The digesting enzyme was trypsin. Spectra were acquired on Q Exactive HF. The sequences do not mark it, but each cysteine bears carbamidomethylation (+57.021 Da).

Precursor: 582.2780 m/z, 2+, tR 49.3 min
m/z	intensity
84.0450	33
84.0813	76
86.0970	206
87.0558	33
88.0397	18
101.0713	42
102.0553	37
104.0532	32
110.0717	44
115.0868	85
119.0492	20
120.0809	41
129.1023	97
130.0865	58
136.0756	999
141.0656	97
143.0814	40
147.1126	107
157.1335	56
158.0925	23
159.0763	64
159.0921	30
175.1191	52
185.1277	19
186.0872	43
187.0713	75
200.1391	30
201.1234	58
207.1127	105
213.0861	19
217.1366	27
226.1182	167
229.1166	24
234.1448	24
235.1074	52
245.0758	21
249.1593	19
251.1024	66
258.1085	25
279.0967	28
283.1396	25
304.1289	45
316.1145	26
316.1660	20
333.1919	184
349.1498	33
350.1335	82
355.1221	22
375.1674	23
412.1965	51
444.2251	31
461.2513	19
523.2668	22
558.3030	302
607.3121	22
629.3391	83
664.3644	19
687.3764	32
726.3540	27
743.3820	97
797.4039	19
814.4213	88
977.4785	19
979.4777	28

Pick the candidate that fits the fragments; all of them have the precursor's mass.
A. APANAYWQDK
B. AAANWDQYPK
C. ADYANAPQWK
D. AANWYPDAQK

ADYANAPQWK, labeled C. b and y ions with a match: 1 for A, 2 for B, 10 for C and 2 for D.

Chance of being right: 0.99
Marked peaks: {"imm Q-NH3": 84.0450, "imm K-NH3": 84.0813, "imm N": 87.0558, "imm D": 88.0397, "imm Q": 101.0713, "y1-H2O": 129.1023, "y1-NH3": 130.0865, "imm Y": 136.0756, "y1": 147.1126, "internal AN-CO": 158.0925, "a2": 159.0763, "imm W": 159.0921, "internal AN": 186.0872, "b2": 187.0713, "internal YA-CO": 207.1127, "internal PQ": 226.1182, "internal YA": 235.1074, "internal DY-CO": 251.1024, "internal DY": 279.0967, "internal NAP": 283.1396, "y2-NH3": 316.1660, "y2": 333.1919, "internal YAN": 349.1498, "b3": 350.1335, "internal PQW": 412.1965, "y3-NH3": 444.2251, "y3": 461.2513, "y4": 558.3030, "y5": 629.3391, "y6-NH3": 726.3540, "y6": 743.3820, "y7": 814.4213, "y8": 977.4785}